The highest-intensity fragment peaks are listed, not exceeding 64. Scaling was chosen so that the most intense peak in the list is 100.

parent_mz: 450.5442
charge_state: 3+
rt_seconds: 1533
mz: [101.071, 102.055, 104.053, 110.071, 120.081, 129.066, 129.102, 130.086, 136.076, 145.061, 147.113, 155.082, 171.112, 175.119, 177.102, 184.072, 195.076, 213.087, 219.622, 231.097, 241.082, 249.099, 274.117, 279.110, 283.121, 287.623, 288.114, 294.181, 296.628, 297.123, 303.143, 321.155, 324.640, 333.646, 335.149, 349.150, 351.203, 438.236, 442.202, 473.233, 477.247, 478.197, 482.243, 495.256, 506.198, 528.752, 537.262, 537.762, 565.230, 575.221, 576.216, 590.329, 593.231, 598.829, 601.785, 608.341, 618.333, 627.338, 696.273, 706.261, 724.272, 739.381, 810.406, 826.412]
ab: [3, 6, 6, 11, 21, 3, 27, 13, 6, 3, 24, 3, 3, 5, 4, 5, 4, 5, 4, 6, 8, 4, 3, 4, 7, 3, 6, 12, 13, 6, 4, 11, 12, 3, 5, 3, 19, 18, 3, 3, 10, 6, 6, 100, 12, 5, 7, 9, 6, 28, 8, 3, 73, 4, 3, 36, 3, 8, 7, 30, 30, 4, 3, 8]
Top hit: EEQHSMLGSGFK
Reliability: 0.99
Close rivals: -
Elemental formula: C57H88N16O20S
Theoretical neutral mass: 1348.6082 Da
Precursor error: +1.9 ppm
Share of listed intensity explained: 69%
Neutral mass: 1348.611 Da
Stretches of unproven order: E1-Q3
Fragment ions: 101.071 imm. Q | 102.055 a1 | 104.053 imm. M | 110.071 imm. H | 120.081 imm. F | 129.102 y1-H2O | 130.086 y1-NH3 | 145.061 GS internal | 147.113 y1 | 171.112 LG internal | 219.622 y4^2 | 231.097 a2 | 241.082 b2-H2O | 294.181 y2 | 297.123 b5-H2O^2 | 349.150 GSGF internal | 351.203 y3 | 438.236 y4 | 473.233 y9-H2O^2 | 477.247 y5-H2O | 482.243 y9^2 | 495.256 y5 | 506.198 b4-H2O | 537.262 y10-H2O^2 | 537.762 y10-H2O^2 isotope | 590.329 y6-H2O | 593.231 b5-H2O | 601.785 y11-H2O^2 | 608.341 y6 | 724.272 b6-H2O | 739.381 y7 | 826.412 y8

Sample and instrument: Synthetic tryptic peptide pools, 1 h LC gradient, Orbitrap Fusion Lumos, DDA with HCD, ion trap CID, ETD fragmentation methods. Recorded for this sample: run type: standard; material: synthetic tryptic peptide pool. Ions fragmented via HCD. No biological sample was used; the peptides were synthesised.